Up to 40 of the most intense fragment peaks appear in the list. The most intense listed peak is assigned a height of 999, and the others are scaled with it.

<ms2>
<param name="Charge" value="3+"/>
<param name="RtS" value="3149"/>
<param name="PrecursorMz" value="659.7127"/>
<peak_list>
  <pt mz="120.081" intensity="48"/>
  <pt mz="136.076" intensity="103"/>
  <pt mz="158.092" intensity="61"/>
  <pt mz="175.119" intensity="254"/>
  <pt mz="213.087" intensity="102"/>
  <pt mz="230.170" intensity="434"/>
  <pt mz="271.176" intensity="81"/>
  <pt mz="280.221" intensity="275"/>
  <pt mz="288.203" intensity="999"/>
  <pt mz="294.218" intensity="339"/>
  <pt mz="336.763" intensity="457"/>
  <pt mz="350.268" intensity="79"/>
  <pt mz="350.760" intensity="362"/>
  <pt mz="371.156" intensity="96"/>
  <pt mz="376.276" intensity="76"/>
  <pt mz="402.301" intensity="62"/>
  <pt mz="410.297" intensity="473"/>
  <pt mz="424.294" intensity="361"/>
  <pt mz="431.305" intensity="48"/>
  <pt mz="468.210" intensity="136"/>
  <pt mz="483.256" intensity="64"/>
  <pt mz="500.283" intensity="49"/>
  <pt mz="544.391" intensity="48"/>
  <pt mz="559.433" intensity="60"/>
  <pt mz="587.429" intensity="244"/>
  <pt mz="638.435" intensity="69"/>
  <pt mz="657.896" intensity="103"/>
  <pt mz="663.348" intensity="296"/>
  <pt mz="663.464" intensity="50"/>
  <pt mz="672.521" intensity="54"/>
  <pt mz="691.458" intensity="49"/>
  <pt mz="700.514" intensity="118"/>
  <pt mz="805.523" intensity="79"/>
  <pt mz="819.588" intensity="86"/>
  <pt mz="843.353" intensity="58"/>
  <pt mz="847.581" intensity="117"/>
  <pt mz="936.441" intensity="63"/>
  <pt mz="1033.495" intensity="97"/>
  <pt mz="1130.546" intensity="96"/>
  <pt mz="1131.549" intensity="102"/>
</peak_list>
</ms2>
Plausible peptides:
1. [+229.1629]-K[+229.1629]LFPPSADYPDLR (99%)
Formula: C87[13C]8H147N19[15N]2O24 | Calculated monoisotopic mass: 1976.1137 Da | Intensity explained: 73% | Observed mass: 1976.116 Da | Cleavage: one end was not made by the enzyme | Order not shown by the fragments: S6-D8, P10-D11
Fragment annotation: 120.08 (F immonium), 136.08 (Y immonium), 158.09 (y1-17), 175.12 (y1), 213.09 (internal PD), 230.17 (intact tag), 271.18 (y2-17), 288.20 (y2), 294.22 (b1^2), 350.76 (b2^2), 371.16 (internal PSAD), 424.29 (b3^2), 468.21 (internal PPSAD), 483.26 (y4-17), 500.28 (y4), 559.43 (a1), 587.43 (b1), 657.90 (b8^2), 663.35 (y5), 672.52 (a2), 700.51 (b2), 819.59 (a3), 847.58 (b3), 936.44 (y8), 1033.50 (y9), 1130.55 (y10), 1131.55 (y10+i)

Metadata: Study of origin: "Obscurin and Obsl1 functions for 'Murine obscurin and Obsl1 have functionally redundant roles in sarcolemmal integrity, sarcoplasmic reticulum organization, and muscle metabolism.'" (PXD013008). Organism: Mus musculus. Experimental condition: run type: fraction series; material: soleus muscle. Proteolysis: trypsin. The spectra come from LTQ Orbitrap Elite, and fragmentation was by HCD.